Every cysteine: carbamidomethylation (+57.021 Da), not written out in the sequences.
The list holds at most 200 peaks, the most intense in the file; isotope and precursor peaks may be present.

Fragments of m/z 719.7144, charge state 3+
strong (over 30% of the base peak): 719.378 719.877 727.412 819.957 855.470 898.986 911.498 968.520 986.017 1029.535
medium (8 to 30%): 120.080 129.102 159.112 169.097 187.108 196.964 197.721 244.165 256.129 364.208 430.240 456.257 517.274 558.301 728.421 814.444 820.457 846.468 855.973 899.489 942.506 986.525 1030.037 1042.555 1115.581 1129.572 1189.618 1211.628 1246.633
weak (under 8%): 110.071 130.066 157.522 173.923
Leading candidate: VSSSSAGGK[Trimethyl]APAFGPSPLSPASR, 0.80
Matched peaks: 430.240 (y4), 517.274 (y5), 727.412 (y7), 364.208 (y7++), 814.444 (y8), 911.498 (y9), 456.257 (y9++), 968.520 (y10), 1115.581 (y11), 558.301 (y11++), 819.957 (y17++), 855.470 (y18++), 898.986 (y19++), 942.506 (y20++), 986.017 (y21++), 1029.535 (y22++), 187.108 (b2), 1042.555 (b12), 1189.618 (b13), 1246.633 (b14), 846.468 (y18-H2O++), 169.097 (b2-H2O), 256.129 (b3-H2O), 159.112 (a2), 120.080 (imm(F)), 728.421 (y7 isotope), 820.457 (y17++ isotope), 855.973 (y18++ isotope), 899.489 (y19++ isotope), 986.525 (y21++ isotope), 1030.037 (y22++ isotope)

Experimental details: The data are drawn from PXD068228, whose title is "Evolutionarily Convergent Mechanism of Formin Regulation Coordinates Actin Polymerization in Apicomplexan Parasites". The sample was obtained from Toxoplasma gondii ME49. Recorded for this sample: strain: ME49; extract: in-gel tryptic digest. Proteolysis was carried out with trypsin. The instrument used was Orbitrap Eclipse.